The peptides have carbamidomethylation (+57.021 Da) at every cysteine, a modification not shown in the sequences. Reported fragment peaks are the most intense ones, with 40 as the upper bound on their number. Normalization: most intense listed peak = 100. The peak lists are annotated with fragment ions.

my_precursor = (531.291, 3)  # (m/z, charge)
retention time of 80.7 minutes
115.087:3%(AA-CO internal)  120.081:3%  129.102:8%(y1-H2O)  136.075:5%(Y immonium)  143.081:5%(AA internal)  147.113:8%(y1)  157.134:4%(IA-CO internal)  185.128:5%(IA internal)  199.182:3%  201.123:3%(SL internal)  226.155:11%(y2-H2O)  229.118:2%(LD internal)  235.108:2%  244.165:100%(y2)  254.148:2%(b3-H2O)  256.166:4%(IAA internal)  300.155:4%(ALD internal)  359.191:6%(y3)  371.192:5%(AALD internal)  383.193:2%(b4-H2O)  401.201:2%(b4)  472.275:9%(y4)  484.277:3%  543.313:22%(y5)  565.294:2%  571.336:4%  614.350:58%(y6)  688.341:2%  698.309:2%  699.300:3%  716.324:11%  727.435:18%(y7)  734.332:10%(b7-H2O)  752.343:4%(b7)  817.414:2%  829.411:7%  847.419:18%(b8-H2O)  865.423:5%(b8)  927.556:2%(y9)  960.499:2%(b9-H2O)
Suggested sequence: LGTEYTSLIAALDPK [secure, 99%]
Monoisotopic mass: 1590.8505 Da
Explained intensity: 88%
Source protein: NAD-specific glutamate dehydrogenase (SMACR_01896, A0A8S8ZTD9)
Protein positions: 423-437
Neutral mass: 1590.851 Da
Order taken from the database: L1-E4, Y5-T6

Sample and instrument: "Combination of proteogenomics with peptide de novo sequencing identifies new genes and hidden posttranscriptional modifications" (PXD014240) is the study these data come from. organism=Sordaria macrospora. The sample: strain: R19027 (wild type); genotype: wild type; genome: PRJNA391581; material: mycelium; time: 7 days; medium: BMM liquid medium; method: trypsin digestion, pH 8. The peptides result from digestion with trypsin.